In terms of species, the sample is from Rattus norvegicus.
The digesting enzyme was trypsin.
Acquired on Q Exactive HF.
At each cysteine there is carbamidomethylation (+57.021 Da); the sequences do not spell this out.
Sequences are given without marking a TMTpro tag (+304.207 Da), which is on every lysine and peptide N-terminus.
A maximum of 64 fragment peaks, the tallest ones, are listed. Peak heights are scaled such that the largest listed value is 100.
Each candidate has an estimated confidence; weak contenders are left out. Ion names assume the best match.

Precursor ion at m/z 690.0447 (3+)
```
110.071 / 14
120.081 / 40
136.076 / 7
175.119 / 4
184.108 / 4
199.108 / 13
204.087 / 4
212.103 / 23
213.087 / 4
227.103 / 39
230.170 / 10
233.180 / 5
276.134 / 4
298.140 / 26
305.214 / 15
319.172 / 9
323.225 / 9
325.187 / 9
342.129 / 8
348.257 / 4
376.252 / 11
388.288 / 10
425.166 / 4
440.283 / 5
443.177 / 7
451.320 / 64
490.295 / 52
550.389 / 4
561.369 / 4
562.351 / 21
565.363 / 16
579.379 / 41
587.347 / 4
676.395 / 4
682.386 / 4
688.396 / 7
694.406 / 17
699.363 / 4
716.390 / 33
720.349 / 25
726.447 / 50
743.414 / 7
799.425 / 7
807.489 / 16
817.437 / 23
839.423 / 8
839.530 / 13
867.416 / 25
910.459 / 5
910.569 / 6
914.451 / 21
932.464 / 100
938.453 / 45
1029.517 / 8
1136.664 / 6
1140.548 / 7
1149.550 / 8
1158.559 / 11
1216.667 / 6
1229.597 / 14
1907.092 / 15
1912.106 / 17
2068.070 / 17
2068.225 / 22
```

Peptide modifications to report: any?
No.

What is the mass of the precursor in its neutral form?
Result 2067.112 Da; calc: (m/z − 1.00728) × 3.

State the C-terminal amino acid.
K, lysine.

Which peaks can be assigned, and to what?
451.320 y1+ +K | 579.379 y2+ +Q | 726.447 y3+ +F | 839.530 y4+ +L | 910.569 y5+ +A | 1136.664 y7+ +PE | 376.252 b1+ +A | 490.295 b2+ +N | 587.347 b3+ +P | 716.390 b4+ +E | 817.437 b5+ +T | 932.464 b6+ +D | 1029.517 b7+ +P | 1158.559 b8+ +E | 1229.597 b9+ +A | 561.369 y2-H2O+ | 562.351 y2-NH3+ | 699.363 b4-NH3+ | 799.425 b5-H2O+ | 914.451 b6-H2O+ | 1140.548 b8-H2O+ | 348.257 a1+ | 688.396 a4+ | 184.108 int NP-CO | 199.108 int PE-CO | 212.103 int NP | 213.087 int DP | 227.103 int PE | 276.134 int FQ | 298.140 int PEA | 342.129 int DPE | 443.177 int PETD | 120.081 imm(F) | 305.214 tag ion

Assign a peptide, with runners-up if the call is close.
- ANPETDPEALFQK	almost certain

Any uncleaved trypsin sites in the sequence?
Count: 0.

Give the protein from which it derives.
SAGA-associated factor 29 (Sgf29, P0C606), residues 218 to 230 (shared; other genes: 1).